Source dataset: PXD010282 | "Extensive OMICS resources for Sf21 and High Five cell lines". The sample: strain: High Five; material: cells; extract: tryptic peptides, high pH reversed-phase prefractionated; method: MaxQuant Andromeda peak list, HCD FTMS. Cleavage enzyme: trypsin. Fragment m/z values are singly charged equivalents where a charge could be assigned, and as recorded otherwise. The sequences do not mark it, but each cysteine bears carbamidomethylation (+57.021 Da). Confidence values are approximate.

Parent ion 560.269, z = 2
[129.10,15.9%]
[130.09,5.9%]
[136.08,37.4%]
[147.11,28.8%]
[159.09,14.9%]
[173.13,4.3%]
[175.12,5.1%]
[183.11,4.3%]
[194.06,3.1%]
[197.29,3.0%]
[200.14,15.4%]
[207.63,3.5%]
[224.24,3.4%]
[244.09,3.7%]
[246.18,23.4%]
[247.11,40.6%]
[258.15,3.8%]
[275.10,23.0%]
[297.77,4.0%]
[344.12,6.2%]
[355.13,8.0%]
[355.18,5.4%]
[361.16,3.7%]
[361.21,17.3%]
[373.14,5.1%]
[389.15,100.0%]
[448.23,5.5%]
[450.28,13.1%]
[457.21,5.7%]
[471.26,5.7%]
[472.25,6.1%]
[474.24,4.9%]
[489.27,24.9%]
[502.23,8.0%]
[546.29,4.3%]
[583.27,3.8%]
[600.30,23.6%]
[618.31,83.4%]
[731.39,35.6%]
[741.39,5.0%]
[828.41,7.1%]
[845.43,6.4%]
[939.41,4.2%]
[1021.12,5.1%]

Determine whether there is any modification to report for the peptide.
Yes, it carries cyclisation to pyroglutamate on the N-terminus.

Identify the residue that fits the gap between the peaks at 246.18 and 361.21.
The interval measures 115.03 and matches aspartate (D), residue mass 115.03.

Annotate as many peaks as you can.
147.11 -> y1 | 246.18 -> y2 | 361.21 -> y3 | 489.27 -> y4 | 618.31 -> y5 | 731.39 -> y6 | 845.43 -> y7 | 275.10 -> b2 | 389.15 -> b3 | 502.23 -> b4 | 129.10 -> y1-H2O | 130.09 -> y1-NH3 | 471.26 -> y4-H2O | 472.25 -> y4-NH3 | 600.30 -> y5-H2O | 828.41 -> y7-NH3 | 247.11 -> a2 | 474.24 -> a4 | 244.09 -> QD internal | 355.13 -> EQD-H2O internal | 373.14 -> EQD internal | 136.08 -> immonium Y

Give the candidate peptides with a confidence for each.
(pyro)-QYNLEQDVK
Conf.: 99%

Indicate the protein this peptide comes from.
Protein misato (LOC113502532, A0A7E5WIH3, Trichoplusia ni), residues 122 to 130.

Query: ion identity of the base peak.
The ion observed at m/z 389.15 is b3. It represents the first 3 residues (QYN), charge 1+.

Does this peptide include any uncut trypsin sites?
Zero.

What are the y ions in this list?
y1, y2, y3, y4, y5, y6 and y7.